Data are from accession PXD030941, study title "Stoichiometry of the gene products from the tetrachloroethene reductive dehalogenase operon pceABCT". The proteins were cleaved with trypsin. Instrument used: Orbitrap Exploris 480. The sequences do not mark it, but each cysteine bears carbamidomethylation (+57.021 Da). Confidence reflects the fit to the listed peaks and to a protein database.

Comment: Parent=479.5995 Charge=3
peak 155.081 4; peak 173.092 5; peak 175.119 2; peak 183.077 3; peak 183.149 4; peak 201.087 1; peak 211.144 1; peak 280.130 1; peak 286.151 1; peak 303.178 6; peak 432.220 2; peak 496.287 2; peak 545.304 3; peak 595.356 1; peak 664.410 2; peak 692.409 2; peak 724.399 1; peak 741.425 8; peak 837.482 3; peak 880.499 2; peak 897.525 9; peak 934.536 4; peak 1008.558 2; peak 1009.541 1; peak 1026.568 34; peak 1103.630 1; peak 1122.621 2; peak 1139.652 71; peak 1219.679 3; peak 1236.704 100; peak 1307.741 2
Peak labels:
175.119 y1
303.178 y2
432.220 y3
545.304 y4
741.425 y6
897.525 y7
1026.568 y8
1139.652 y9
1236.704 y10
1307.741 y11
201.087 b2
286.151 y2-NH3
724.399 y6-NH3
880.499 y7-NH3
1008.558 y8-H2O
1009.541 y8-NH3
1122.621 y9-NH3
1219.679 y10-NH3
183.077 b2-H2O
280.130 b3-H2O
173.092 a2
183.149 int. PL-CO
211.144 int. PL
496.287 int. PLER
692.409 int. PLERPV
Possible identities:
- EAPLERPVIEQR, 99%
Mods: none | Theoretical neutral mass: 1435.7783 Da | Matched intensity: 95% | Bonds covered: 10 of 11 | Observed mass: 1435.777 Da | Residues whose order the peaks leave open: P7-V8